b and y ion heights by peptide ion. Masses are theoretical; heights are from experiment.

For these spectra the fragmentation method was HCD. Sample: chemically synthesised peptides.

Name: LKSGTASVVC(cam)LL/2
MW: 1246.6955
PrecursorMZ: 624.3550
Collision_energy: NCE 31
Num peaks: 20
132.102 35 y1
242.186 23 b2
245.186 100 y2
329.218 3 b3
372.716 10 b8++
405.217 56 y3
422.250 14 b9++
487.287 7 b5
502.266 17 b10++
504.285 9 y4
558.325 17 b6
558.808 4 b11++
645.357 21 b7
690.385 2 y6
744.425 62 b8
843.493 95 b9
1003.524 95 b10
1006.524 2 y10
1116.608 20 b11
1134.619 4 y11

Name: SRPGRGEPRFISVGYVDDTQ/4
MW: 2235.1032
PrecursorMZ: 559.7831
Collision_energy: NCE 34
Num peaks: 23
147.076 64 y1
244.140 3 b2
248.124 13 y2
277.662 2 b5++
370.694 17 b7++
447.578 2 b12+++
480.600 3 b13+++
497.270 2 b9++
499.608 26 b14+++
553.962 49 b15+++
586.985 17 b16+++
611.337 1 b6
625.327 63 b17+++
627.347 1 b11++
663.669 100 b18+++
697.352 5 b19+++
720.397 2 b13++
740.380 18 b7
748.908 20 b14++
830.439 21 b15++
879.974 3 b16++
937.487 4 b17++
995.000 2 b18++

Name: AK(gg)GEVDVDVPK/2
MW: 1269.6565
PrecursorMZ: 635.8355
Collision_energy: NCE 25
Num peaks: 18
147.113 2 y1
244.166 45 y2
314.182 26 b2
343.234 11 y3
371.204 3 b3
458.261 5 y4
500.246 7 b4
557.329 6 y5
599.315 6 b5
600.317 19 y10++
672.356 10 y6
714.342 11 b6
771.425 10 y7
813.410 4 b7
900.467 7 y8
928.437 10 b8
957.489 100 y9
1027.505 32 b9

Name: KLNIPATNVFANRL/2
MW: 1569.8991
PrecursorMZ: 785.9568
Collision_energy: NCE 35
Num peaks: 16
242.186 4 b2
288.203 1 y2
356.229 9 b3
402.246 1 y3
469.313 11 b4
473.283 2 y4
551.804 3 y10++
620.352 5 y5
719.420 2 y6
833.463 3 y7
934.510 4 y8
1005.548 5 y9
1102.600 100 y10
1215.684 5 y11
1329.727 8 y12
1442.811 2 y13

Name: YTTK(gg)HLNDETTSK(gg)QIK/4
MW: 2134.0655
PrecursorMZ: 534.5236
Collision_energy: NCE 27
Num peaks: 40
147.113 52 y1
260.197 26 y2
265.118 41 b2
315.700 8 y4++
359.216 26 y5++
373.185 6 b5++
388.255 24 y3
406.191 4 b9+++
409.740 26 y6++
429.727 6 b6++
439.874 2 b10+++
460.264 10 y7++
464.244 4 y11+++
473.556 2 b11+++
486.749 8 b7++
524.785 6 y8++
544.262 24 b8++
582.299 11 y9++
583.280 5 b13+++
590.643 6 y13+++
608.304 7 b4
608.783 47 b9++
624.325 63 y14+++
625.966 8 b14+++
630.393 47 y4
639.320 28 y10++
658.008 62 y15+++
659.307 44 b10++
663.661 4 b15+++
695.862 9 y11++
709.831 14 b11++
717.425 100 y5
745.363 12 b5
764.392 9 y12++
818.473 44 y6
858.447 4 b6
919.521 15 y7
938.445 8 b14++
972.490 3 b7
1216.559 3 b9

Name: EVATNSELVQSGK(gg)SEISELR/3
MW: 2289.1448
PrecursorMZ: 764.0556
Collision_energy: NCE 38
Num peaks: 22
175.119 33 y1
229.118 37 b2
288.203 48 y2
300.155 8 b3
417.246 9 y3
504.278 47 y4
538.291 2 y8++
610.318 3 y10++
617.362 44 y5
674.347 3 y11++
729.365 3 b13++
731.321 3 b7
746.404 31 y6
833.436 100 y7
844.405 3 b8
1075.574 16 y8
1132.596 47 y9
1219.628 83 y10
1347.686 56 y11
1446.755 31 y12
1559.839 10 y13
1688.881 3 y14

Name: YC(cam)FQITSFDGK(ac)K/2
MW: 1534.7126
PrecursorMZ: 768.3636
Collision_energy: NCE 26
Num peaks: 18
147.113 5 y1
317.218 3 y2
324.101 77 b2
374.240 16 y3
471.170 16 b3
489.267 9 y4
599.228 26 b4
606.817 6 y10++
636.335 12 y5
686.832 10 y11++
712.312 16 b5
723.367 31 y6
813.360 3 b6
824.415 100 y7
937.499 59 y8
1065.557 38 y9
1212.626 95 y10
1372.657 4 y11

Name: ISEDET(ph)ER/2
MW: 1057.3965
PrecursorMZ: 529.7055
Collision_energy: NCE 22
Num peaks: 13
175.119 4 y1
201.123 49 b2
304.162 7 y2
330.166 3 b3
429.647 10 y6++
445.193 6 b4
473.163 18 y7++
485.176 5 y3
574.235 2 b5
614.218 6 y4
729.245 27 y5
858.288 60 y6
945.320 100 y7

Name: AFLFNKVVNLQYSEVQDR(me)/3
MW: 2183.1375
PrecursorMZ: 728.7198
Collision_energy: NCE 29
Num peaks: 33
189.135 15 y1
219.113 50 b2
304.162 6 y2
332.197 18 b3
374.185 1 y6++
432.220 20 y3
455.717 5 y7++
460.274 1 b8++
479.265 2 b4
517.295 11 b9++
531.289 29 y4
573.837 9 b10++
576.288 2 y9++
593.308 3 b5
637.866 4 b11++
660.331 25 y5
719.398 6 b12++
721.403 5 b6
747.363 82 y6
820.472 16 b7
853.447 6 y14++
910.427 100 y7
919.540 16 b8
926.981 18 y15++
983.523 15 y16++
1033.583 23 b9
1038.485 27 y8
1146.667 9 b10
1151.569 6 y9
1265.612 5 y10
1274.726 5 b11
1364.680 6 y11
1463.749 2 y12

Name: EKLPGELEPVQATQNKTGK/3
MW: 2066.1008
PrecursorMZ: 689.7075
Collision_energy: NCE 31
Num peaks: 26
147.113 27 y1
204.134 12 y2
258.145 33 b2
305.182 17 y3
371.229 98 b3
388.717 13 y7++
448.740 7 b8++
488.265 9 y9++
497.266 8 b9++
546.800 10 b10++
547.320 27 y5
586.325 53 y11++
646.348 17 b12++
654.346 17 b6
675.378 19 y6
767.430 15 b7
776.426 77 y7
847.463 98 y8
848.947 100 y16++
896.472 64 b8
905.489 34 y17++
975.522 81 y9
1074.590 19 y10
1092.594 22 b10
1171.643 73 y11
1300.686 13 y12

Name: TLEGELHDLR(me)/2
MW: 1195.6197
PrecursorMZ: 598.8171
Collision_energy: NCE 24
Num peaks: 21
189.135 8 y1
215.139 54 b2
302.219 79 y2
334.198 1 y5++
344.182 15 b3
398.719 1 y6++
401.203 4 b4
417.246 14 y3
427.230 26 y7++
491.751 100 y8++
530.246 10 b5
548.293 23 y9++
554.305 37 y4
643.330 7 b6
667.389 30 y5
780.389 9 b7
796.431 10 y6
853.453 60 y7
895.416 65 b8
982.495 94 y8
1008.500 4 b9